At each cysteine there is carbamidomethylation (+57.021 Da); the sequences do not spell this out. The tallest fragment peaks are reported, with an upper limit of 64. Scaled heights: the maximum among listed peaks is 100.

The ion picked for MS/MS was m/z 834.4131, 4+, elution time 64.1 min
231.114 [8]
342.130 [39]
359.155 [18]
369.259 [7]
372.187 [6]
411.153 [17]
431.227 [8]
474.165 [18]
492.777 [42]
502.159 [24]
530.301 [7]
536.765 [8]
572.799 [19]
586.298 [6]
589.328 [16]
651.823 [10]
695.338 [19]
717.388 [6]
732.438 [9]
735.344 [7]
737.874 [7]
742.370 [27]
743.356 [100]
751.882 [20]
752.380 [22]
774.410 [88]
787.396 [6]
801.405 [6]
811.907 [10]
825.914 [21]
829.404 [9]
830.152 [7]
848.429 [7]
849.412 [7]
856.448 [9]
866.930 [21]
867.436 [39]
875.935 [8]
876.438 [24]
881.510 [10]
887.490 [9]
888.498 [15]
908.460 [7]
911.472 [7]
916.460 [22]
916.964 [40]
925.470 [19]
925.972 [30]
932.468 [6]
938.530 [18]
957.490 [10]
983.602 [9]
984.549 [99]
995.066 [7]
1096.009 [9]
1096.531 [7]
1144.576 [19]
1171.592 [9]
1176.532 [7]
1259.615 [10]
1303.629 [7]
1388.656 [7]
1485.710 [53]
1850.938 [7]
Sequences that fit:
1) VLREEDSKDVMSLFTVPEDCPIGQK[+114.0429]EAK [99%]
Molecular formula: C142H232N38O50S2
Monoisotopic mass: 3333.6221 Da
Explained intensity: 75%
Cleavages seen: 19 of 27
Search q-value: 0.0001
Source protein: AMP deaminase 3 (Ampd3, O08739)
Protein's organism: Mus musculus
Measured neutral mass: 3333.623 Da
Assignments: 231.114 is internal VM, 342.130 is internal PED, 369.259 is b3, 372.187 is internal K[+114.0429]E, 492.777 is y8^2, 502.159 is internal PEDC, 536.765 is b9^2, 572.799 is y9^2, 586.298 is b10^2, 589.328 is y4, 651.823 is b11^2, 695.338 is b12^2, 717.388 is y5, 742.370 is b6, 743.356 is y12^2, 751.882 is b13^2, 752.380 is b13^2 iso1, 774.410 is y6, 801.405 is a7, 829.404 is b7, 830.152 is p-NH3^4, 866.930 is b15-H2O^2, 867.436 is b15-NH3^2, 875.935 is b15^2, 887.490 is y7, 916.460 is b16-H2O^2, 916.964 is b16-NH3^2, 925.470 is b16^2, 925.972 is b16^2 iso1, 957.490 is b8, 984.549 is y8, 1144.576 is y9, 1171.592 is b10, 1259.615 is y10, 1388.656 is y11, 1485.710 is y12

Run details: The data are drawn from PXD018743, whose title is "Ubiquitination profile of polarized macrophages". Biological source: Mus musculus. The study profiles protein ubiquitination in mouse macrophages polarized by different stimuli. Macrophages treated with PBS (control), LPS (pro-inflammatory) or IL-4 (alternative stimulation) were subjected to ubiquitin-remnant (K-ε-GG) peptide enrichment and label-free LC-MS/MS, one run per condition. Recorded for this sample: material: macrophages; treatment: lipopolysaccharide; extract: K-ε-GG ubiquitin remnant peptide enrichment. Protein digestion was performed with trypsin. These are HCD spectra acquired on Q Exactive.